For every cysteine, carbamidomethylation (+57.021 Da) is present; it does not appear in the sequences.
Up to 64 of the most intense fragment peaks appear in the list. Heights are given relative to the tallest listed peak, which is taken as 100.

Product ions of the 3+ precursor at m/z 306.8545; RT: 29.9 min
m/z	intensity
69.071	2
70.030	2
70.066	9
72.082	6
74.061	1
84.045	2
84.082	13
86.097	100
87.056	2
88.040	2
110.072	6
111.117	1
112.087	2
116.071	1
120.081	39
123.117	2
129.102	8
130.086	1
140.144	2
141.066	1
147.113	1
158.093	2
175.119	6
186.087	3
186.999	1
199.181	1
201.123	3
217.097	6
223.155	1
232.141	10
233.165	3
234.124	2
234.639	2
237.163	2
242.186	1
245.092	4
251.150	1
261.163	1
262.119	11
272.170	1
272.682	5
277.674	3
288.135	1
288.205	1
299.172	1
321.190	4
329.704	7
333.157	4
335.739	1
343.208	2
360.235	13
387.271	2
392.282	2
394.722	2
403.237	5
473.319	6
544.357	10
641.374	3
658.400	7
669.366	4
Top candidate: LFNALKGR
How sure: strong
Could also be: -
Modified residues: none
Formula: C42H71N13O10
Mass error: -3.3 ppm
Intensity explained: 76%
Backbone bonds with an ion: 7 of 7
Explained peaks: 84.082 Imm-K-NH3, 86.097 Imm-L/I, 87.056 Imm-N, 112.087 Imm-R-NH3, 120.081 Imm-F, 158.093 y1-NH3, 175.119 y1, 186.087 int. NA, 232.141 y2, 233.165 a2, 234.124 int. FN-CO, 237.163 y4(2+), 242.186 int. LK, 261.163 b2, 262.119 int. FN, 272.682 y5(2+), 299.172 int. NAL, 321.190 y6-NH3(2+), 329.704 y6(2+), 333.157 int. FNA, 343.208 y3-NH3, 360.235 y3, 394.722 y7-NH3(2+), 403.237 y7(2+), 473.319 y4, 544.357 y5, 641.374 y6-NH3, 658.400 y6

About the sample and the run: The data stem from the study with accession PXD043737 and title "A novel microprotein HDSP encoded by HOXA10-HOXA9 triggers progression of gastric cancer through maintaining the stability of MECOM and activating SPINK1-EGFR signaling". Organism of origin: Homo sapiens. The proteins underwent trypsin digestion. Run on Q Exactive HF, fragmented with HCD.